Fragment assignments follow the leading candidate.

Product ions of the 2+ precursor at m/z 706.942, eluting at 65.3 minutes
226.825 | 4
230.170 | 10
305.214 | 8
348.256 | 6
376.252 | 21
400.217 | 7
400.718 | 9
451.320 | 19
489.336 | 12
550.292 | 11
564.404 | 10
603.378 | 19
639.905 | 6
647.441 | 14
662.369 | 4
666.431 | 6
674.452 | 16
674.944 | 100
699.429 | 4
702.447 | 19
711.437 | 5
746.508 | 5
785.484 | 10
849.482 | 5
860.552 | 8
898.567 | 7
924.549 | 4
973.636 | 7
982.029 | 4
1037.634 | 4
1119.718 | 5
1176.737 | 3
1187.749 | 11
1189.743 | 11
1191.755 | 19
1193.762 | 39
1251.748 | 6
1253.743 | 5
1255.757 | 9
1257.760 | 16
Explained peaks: {"451.320": "y1", "564.404": "y2", "711.437": "y3", "924.549": "y5", "1037.634": "y6", "376.252": "b1", "489.336": "b2", "603.378": "b3", "702.447": "b4", "849.482": "b5", "647.441": "y3-CH4SO", "746.508": "y4-CH4SO", "860.552": "y5-CH4SO", "973.636": "y6-CH4SO", "785.484": "b5-CH4SO", "898.567": "b6-CH4SO", "348.256": "a1", "674.452": "a4", "674.944": "p-CH4SO^2+", "305.214": "cleaved tag"}
Match: [+304.2071]-ALNVM[+15.9949]LK[+304.2071]
Assignment confidence: 99%
Modified residues: a TMTpro tag on the N-terminus, oxidation on M5 and a TMTpro tag on K7 | Molecular formula: C51[13C]14H115N11[15N]4O16S | Cleavages seen: 6 of 6 | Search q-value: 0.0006 | Neutral mass: 1411.869 Da | Order not shown by the fragments: none

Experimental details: Digestion: trypsin. Recorded on Orbitrap Fusion Lumos.